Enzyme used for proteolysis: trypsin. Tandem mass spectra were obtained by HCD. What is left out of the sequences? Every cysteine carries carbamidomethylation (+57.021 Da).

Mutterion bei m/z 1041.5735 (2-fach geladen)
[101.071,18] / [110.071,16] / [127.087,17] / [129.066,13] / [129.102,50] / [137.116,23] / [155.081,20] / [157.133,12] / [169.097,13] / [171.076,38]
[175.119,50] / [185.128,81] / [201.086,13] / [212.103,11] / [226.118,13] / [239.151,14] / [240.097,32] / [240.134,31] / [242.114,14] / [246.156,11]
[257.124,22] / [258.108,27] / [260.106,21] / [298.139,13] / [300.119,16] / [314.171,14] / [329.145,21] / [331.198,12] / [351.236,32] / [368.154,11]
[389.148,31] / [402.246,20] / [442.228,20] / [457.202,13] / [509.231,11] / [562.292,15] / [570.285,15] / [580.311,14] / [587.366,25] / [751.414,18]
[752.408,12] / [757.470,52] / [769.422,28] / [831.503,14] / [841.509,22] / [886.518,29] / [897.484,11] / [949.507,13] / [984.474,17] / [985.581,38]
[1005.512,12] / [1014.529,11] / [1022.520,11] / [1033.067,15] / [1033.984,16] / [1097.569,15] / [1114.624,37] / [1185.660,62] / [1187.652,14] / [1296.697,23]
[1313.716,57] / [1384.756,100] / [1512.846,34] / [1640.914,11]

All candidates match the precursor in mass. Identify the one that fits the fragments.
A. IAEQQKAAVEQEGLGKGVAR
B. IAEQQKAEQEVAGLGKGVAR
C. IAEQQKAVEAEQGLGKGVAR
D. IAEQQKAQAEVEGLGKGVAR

D = IAEQQKAQAEVEGLGKGVAR.

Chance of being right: 0.99
Identified fragments: 175.12 (y1); 246.16 (y2); 402.25 (y4); 587.37 (y6); 757.47 (y8); 886.52 (y9); 985.58 (y10); 1114.62 (y11); 1185.66 (y12); 1313.72 (y13); 1384.76 (y14); 1512.85 (y15); 1640.91 (y16); 949.51 (y18^2+); 185.13 (b2); 314.17 (b3); 442.23 (b4); 570.29 (b5); 769.42 (b7); 897.48 (b8); 1097.57 (b10); 1296.70 (y13-NH3); 751.41 (b7-H2O); 157.13 (a2); 1033.07 (p-NH3^2+); 201.09 (internal AE); 240.10 (internal EQ-H2O); 257.12 (internal QQ); 258.11 (internal EQ); 329.15 (internal AEQ); 457.20 (internal AEQQ); 101.07 (imm Q)